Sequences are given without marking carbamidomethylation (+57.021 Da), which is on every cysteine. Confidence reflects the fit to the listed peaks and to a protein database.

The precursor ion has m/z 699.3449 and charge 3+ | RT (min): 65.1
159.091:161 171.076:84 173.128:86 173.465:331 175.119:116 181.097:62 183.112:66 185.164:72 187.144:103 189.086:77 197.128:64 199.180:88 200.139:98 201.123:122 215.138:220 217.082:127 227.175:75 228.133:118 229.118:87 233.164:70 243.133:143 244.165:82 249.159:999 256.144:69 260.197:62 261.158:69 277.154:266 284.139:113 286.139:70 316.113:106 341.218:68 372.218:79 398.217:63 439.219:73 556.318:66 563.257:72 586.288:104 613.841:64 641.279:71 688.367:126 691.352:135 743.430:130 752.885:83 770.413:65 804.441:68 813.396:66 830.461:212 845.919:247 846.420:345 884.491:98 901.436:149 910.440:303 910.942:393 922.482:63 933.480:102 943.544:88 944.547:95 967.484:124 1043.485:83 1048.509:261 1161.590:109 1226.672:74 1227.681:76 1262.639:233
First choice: YLEGEELTIDEIKDCIR
Conf.: 0.99
Theoretical neutral mass: 2095.0143 Da
Mass error: -0.7 ppm
Cleavages seen: 12 of 16
Neutral mass: 2095.013 Da
Assigned peaks:
m/z 175.119: y1+
m/z 249.159: a2+
m/z 277.154: b2+
m/z 316.113: int. EGE
m/z 563.257: y4+
m/z 688.367: y11++
m/z 691.352: y5+
m/z 752.885: y12++
m/z 804.441: y6+
m/z 845.919: y14++
m/z 846.420: y14++ M+1
m/z 901.436: y15-H2O++
m/z 910.440: y15++
m/z 910.942: y15++ M+1
m/z 933.480: y7+
m/z 1048.509: b9+
m/z 1161.590: y9+
m/z 1262.639: y10+

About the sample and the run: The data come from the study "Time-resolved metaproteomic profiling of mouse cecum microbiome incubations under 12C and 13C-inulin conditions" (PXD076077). The peptides come from proteins digested with trypsin. Instrument used: Orbitrap Fusion. Fragmentation used: HCD.